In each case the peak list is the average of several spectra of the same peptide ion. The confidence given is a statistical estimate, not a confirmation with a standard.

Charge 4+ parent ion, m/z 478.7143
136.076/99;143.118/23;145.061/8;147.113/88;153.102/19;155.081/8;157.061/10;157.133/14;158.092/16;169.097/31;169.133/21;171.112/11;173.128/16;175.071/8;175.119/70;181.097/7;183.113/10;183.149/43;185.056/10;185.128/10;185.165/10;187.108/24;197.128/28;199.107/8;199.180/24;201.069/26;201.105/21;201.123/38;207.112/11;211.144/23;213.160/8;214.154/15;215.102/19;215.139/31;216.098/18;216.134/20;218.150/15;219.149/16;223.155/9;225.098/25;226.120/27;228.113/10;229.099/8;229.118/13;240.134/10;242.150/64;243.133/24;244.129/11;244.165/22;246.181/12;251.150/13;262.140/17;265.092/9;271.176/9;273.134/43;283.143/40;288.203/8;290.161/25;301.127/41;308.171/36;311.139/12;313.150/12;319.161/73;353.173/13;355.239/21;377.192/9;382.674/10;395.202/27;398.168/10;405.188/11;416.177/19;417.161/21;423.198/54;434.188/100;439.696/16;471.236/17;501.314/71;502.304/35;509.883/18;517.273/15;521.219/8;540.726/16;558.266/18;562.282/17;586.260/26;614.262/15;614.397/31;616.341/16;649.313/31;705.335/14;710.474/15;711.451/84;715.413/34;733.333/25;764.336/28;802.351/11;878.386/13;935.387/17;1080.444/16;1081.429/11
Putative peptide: VDGLHYFSDNDSKDGDK 99%
Calculated mass: 1910.8282 Da | Matched intensity: 35% | Residues the ladder does not order: V1-D2, G3-L4, H5-Y6, S8-D9
Peak labels: 136.076 Y immonium | 147.113 y1 | 187.108 a2 | 215.102 b2 | 244.129 a3 | 262.140 y2 | 273.134 y5-NH3 2+ | 308.171 internal-GLH | 319.161 y3 | 382.674 y7 2+ | 398.168 internal-YFS | 416.177 y4-H2O | 417.161 y4-NH3 | 423.198 internal-DGLH | 434.188 y4 | 439.696 y8 2+ | 471.236 internal-GLHY | 509.883 y13 3+ | 540.726 y10 2+ | 562.282 y5 | 614.262 y11 2+ | 649.313 y6 | 764.336 y7 | 878.386 y8 | 1080.444 y10 | 1081.429 y10 iso1

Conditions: In terms of species, the sample is from Escherichia coli. Fragment ions were generated by HCD.